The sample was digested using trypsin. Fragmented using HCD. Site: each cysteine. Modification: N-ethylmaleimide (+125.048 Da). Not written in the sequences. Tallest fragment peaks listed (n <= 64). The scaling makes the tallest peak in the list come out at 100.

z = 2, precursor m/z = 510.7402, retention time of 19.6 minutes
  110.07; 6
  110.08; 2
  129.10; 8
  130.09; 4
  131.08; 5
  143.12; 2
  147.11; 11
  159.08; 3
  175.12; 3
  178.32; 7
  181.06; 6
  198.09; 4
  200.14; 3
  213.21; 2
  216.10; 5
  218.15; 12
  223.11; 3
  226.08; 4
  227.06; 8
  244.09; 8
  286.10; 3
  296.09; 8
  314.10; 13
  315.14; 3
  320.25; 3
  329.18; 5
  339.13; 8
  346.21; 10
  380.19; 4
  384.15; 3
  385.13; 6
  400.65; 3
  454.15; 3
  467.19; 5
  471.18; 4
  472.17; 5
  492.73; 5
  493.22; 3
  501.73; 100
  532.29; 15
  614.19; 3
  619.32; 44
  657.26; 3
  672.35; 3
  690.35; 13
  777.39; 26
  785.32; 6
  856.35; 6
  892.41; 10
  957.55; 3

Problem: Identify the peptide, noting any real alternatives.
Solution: QDSASWQAK
Match confidence: 99%

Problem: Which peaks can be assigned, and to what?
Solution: 147.11 [y1+]; 218.15 [y2+]; 346.21 [y3+]; 532.29 [y4+]; 619.32 [y5+]; 690.35 [y6+]; 777.39 [y7+]; 892.41 [y8+]; 244.09 [b2+]; 129.10 [y1-H2O+]; 130.09 [y1-NH3+]; 200.14 [y2-H2O+]; 329.18 [y3-NH3+]; 672.35 [y6-H2O+]; 380.19 [y7-H2O++]; 226.08 [b2-H2O+]; 227.06 [b2-NH3+]; 314.10 [b3-NH3+]; 384.15 [b4-H2O+]; 385.13 [b4-NH3+]; 471.18 [b5-H2O+]; 472.17 [b5-NH3+]; 657.26 [b6-H2O+]; 785.32 [b7-H2O+]; 856.35 [b8-H2O+]; 216.10 [a2+]; 501.73 [precursor-H2O++]; 131.08 [internal SA-CO]; 159.08 [internal SA]; 315.14 [internal WQ]

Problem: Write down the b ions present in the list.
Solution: b2.

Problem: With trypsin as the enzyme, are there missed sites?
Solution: Missed sites: 0.

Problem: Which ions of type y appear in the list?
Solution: y1, y2, y3, y4, y5, y6, y7 and y8.

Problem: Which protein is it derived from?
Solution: RHTO0S04e01376g1_1 (RHTO0S_04e01376g, A0A061ANJ4, Rhodotorula toruloides), residues 583 to 591; it is shared, with other genes numbering 1.